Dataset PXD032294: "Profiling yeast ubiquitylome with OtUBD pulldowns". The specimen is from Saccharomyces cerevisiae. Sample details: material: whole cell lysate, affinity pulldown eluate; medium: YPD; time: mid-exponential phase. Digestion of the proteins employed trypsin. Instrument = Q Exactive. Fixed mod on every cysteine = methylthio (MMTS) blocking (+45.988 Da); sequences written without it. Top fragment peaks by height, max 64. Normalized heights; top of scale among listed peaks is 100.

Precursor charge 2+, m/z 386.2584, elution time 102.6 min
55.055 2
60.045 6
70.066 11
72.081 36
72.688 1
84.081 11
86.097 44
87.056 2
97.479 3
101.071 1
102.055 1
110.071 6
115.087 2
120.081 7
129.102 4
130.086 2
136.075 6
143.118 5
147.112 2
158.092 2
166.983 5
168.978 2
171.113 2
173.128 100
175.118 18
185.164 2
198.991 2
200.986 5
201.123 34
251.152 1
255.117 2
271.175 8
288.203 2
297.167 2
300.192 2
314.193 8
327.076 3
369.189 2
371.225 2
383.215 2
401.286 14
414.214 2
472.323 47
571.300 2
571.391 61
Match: SLVAILR (0.99)
Modifications: none
Molecular formula: C35H66N10O9
Precursor error: +1.1 ppm
Matched intensity: 79%
Backbone bonds with an ion: 5 of 6
From protein: 3-ketodihydrosphingosine reductase TSC10 (TSC10, P38342)
Position in protein: 189-195
Organism: Saccharomyces cerevisiae
Measured neutral mass: 770.502 Da
Order not fixed by the main ion series: S1-L2
Annotated peaks: a1 60.05, V immonium 72.08, L/I immonium 86.10, int VA-CO 143.12, y1-NH3 158.09, int VA 171.11, a2 173.13, y1 175.12, b2 201.12, y2-NH3 271.18, y2 288.20, b3 300.19, b4 371.23, y3 401.29, y4 472.32, y5 571.39